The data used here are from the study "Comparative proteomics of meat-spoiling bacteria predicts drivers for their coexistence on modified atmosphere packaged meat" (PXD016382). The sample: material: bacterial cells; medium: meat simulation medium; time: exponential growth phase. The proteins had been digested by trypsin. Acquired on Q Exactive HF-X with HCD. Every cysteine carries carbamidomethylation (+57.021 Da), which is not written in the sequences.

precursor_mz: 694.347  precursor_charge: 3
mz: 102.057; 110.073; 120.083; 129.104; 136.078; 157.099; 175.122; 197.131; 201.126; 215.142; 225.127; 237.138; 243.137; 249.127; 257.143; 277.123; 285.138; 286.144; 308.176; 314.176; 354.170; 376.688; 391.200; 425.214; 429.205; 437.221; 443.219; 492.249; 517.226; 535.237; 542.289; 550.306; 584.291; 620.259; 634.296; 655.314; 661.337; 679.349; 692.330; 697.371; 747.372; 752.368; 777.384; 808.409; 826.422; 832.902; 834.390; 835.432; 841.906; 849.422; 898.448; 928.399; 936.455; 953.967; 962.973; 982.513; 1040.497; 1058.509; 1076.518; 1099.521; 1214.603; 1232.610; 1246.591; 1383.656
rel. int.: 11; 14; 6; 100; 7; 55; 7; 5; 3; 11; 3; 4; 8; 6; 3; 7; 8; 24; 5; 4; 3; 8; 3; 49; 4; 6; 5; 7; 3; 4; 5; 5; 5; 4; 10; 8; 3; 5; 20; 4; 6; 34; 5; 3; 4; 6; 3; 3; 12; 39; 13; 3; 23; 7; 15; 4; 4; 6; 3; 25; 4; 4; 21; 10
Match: GVEIEAVHFYSPPYTSER (very high)
Formula: C95H137N23O30; Monoisotopic mass: 2079.9902 Da; Matched intensity: 85%; Cleavages seen: 14 of 17; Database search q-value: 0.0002; Neutral mass: 2080.019 Da; Order taken from the database: G1-V2, A6-V7, S16-E17
Peak annotations: a2+ (129.104) | b2+ (157.099) | y7++ (425.214) | y7+ (849.422) | y6+ (752.368) | y9+ (1099.521) | b3+ (286.144) | y8+ (936.455) | y10+ (1246.591) | y11++ (692.330) | y16++ (962.973) | imm(H) (110.073) | y15++ (898.448) | y14++ (841.906) | int EI-CO (215.142) | imm(E) (102.057) | y11+ (1383.656) | y5+ (655.314) | y6++ (376.688) | int HF (285.138) | int EI (243.137) | imm(Y) (136.078) | y4+ (492.249) | y16-H2O++ (953.967) | y1+ (175.122) | int EAVH (437.221) | imm(F) (120.083) | y14-H2O++ (832.902) | y13++ (777.384) | int EIEA (443.219) | int AVH (308.176) | b11+ (1232.610) | int IEA (314.176) | b9+ (982.513) | b11-H2O+ (1214.603) | int HFYS (535.237) | int VH (237.138) | int HF-CO (257.143) | int EI-H2O (225.127) | y3+ (391.200)